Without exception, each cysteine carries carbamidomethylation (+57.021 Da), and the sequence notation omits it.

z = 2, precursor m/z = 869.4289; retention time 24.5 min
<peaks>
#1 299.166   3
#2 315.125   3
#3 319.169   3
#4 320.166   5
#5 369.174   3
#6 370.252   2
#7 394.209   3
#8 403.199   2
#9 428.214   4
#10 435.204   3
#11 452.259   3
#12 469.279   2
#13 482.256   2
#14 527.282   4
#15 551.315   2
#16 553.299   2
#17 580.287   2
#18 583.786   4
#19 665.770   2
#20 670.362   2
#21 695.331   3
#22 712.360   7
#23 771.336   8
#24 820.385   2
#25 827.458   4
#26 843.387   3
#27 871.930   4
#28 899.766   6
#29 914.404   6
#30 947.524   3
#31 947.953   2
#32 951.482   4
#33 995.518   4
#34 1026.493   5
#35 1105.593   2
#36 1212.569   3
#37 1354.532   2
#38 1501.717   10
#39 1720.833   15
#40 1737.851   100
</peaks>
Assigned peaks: 319.169: y3 +SGR | 771.336: y7 | 1026.493: y10 +LAA | 299.166: b3 +VQA | 527.282: b5 +VE | 712.360: b7 +NA | 695.331: b7-NH3 | 1737.851: prec
Top hit: VQAVENALAAHQ[Deamidated]ADSGR, 0.65 or anything else, 0.35
Precursor neutral mass: 1736.843 Da

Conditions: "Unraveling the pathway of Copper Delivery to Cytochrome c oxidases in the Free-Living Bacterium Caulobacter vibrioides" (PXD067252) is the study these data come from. The biological material was derived from Caulobacter vibrioides NA1000. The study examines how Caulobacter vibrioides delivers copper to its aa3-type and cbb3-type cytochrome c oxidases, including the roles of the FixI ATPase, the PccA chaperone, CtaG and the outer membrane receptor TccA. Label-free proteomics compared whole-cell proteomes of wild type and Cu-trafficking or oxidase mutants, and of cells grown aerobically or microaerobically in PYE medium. Conditions of this sample: strain: NA1000; material: whole cells. Enzymatic digestion was performed using trypsin. Tandem mass spectra were obtained on timsTOF Pro.